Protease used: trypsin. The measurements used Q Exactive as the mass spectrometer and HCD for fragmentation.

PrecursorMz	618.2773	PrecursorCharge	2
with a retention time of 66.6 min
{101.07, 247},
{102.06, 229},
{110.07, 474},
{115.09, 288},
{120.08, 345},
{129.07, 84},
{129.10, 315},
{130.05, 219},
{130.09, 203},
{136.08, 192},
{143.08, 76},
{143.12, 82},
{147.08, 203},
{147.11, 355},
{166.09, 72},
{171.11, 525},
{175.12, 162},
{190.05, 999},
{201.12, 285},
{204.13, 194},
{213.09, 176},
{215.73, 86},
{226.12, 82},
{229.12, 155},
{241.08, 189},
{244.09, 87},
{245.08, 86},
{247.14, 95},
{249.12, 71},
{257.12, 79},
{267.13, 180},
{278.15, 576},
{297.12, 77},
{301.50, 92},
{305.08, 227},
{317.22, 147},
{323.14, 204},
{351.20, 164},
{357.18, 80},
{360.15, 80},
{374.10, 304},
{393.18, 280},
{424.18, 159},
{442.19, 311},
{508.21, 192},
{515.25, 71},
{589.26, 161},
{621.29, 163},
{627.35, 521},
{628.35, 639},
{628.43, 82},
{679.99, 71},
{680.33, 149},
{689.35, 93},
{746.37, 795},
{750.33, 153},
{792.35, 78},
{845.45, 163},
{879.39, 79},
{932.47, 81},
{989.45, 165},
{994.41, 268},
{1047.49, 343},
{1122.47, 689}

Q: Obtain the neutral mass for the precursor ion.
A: Neutral mass: 1234.540 Da; formula: (m/z − 1.00728) × 2.

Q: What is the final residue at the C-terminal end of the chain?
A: It is lysine (K).

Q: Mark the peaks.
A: 1122.47 = y10+, 278.15 = y2+, 171.11 = b2+, 147.11 = y1+, 129.10 = y1-H2O+, 393.18 = y3+, 994.41 = y8+, 102.06 = imm E, 130.09 = y1-NH3+, 508.21 = y4+, 621.29 = y5+, 750.33 = y6+, 244.09 = internal GAD, 143.12 = a2+, 357.18 = b4+, 879.39 = y7+

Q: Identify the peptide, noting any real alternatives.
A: IGADEEIDDMK
Confidence in the match: very high, 99%

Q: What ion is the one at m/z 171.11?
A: Peak at m/z 171.11, assigned b2+: the first 2 residues (IG), charge 1+.